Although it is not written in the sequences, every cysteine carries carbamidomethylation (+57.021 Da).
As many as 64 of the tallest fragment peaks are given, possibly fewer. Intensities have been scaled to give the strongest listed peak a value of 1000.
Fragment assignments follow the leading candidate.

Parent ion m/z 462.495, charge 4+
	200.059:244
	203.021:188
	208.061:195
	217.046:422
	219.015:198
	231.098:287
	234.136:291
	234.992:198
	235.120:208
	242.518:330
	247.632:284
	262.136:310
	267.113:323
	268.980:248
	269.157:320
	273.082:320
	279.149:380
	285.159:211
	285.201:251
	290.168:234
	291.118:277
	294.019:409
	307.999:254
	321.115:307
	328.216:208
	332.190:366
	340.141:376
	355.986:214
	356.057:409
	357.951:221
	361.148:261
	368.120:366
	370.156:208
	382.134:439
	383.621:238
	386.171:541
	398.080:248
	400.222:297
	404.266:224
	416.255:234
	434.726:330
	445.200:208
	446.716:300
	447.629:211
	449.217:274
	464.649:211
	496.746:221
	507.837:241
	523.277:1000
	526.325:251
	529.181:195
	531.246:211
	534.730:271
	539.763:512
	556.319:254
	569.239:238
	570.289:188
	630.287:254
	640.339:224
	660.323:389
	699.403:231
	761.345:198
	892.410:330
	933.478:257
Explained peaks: 523.277 y4 | 262.136 y4^2 | 660.323 y5 +H | 892.410 y7 +MT | 446.716 y7^2 | 539.763 y9^2 +SV | 531.246 y9-NH3^2
Candidate sequences:
* NTVLDLLSVMTHPHNR	strong
Modifications: none; Elemental formula: C79H131N25O24S; Calculated mass: 1845.9520 Da; Residues whose order the peaks leave open: N1-L7, S8-V9, M10-T11, P13-R16

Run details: The sample was sourced from Saccharomyces cerevisiae. Recorded for this sample: material: mitochondria. Proteolysis: trypsin. The mass spectrometer used for acquisition was impact II. Multiply charged fragments may be listed at their singly charged m/z, since the data were charge-deconvoluted.